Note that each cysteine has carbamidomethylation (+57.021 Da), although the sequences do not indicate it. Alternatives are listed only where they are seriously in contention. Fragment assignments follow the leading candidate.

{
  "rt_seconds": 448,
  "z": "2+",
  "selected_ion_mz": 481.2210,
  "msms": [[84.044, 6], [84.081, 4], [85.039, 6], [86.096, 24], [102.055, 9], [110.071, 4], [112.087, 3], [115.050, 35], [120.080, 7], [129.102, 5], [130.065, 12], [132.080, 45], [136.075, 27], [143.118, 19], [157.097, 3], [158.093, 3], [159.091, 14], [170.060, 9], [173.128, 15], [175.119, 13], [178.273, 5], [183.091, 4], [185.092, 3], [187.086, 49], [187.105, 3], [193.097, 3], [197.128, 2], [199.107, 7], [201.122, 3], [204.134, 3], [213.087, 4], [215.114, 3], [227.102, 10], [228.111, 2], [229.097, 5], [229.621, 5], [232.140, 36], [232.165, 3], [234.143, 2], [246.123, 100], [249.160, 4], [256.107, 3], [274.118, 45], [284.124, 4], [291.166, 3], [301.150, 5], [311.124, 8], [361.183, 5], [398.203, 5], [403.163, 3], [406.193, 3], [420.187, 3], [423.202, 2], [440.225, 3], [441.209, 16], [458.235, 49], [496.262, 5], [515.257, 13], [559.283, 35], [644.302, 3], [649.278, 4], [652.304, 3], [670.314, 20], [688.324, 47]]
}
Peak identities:
| m/z | ion |
|---|---|
| 84.044 | imm E-H2O |
| 102.055 | imm E |
| 112.087 | imm R-NH3 |
| 158.093 | y1-NH3+ |
| 159.091 | imm W |
| 175.119 | y1+ |
| 199.107 | internal TP |
| 215.114 | y2-NH3+ |
| 227.102 | internal PE |
| 229.621 | y4++ |
| 232.140 | y2+ |
| 246.123 | a2+ |
| 256.107 | b2-H2O+ |
| 274.118 | b2+ |
| 284.124 | internal PEG |
| 361.183 | y3+ |
| 403.163 | b3+ |
| 440.225 | y4-H2O+ |
| 441.209 | y4-NH3+ |
| 458.235 | y4+ |
| 559.283 | y5+ |
| 670.314 | y6-H2O+ |
| 688.324 | y6+ |
Peptide candidates: {"SWETPEGR": 0.99}
Elemental formula: C41H60N12O15 | Precursor error: -2.8 ppm | Cleavages seen: 6 of 7 | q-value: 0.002 | From protein: Sushi repeat-containing protein SRPX (SRPX, P78539) | Residues: 202-209 | Species: Homo sapiens | Peptide ends: one end was not made by the enzyme | Order not fixed by the main ion series: S1-W2

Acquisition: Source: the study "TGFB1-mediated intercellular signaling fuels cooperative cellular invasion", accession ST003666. Sample source (organism): Homo sapiens. Conditioned media from leader and follower cultures; label-free LC-MS/MS proteomics on Orbitrap Fusion Lumos, searched against human UniProtKB/Swiss-Prot. Recorded for this sample: material: conditioned medium; strain: leader subpopulation. Enzyme: trypsin. The spectra come from Thermo Orbitrap Fusion Lumos Tribrid, and fragmentation was by HCD.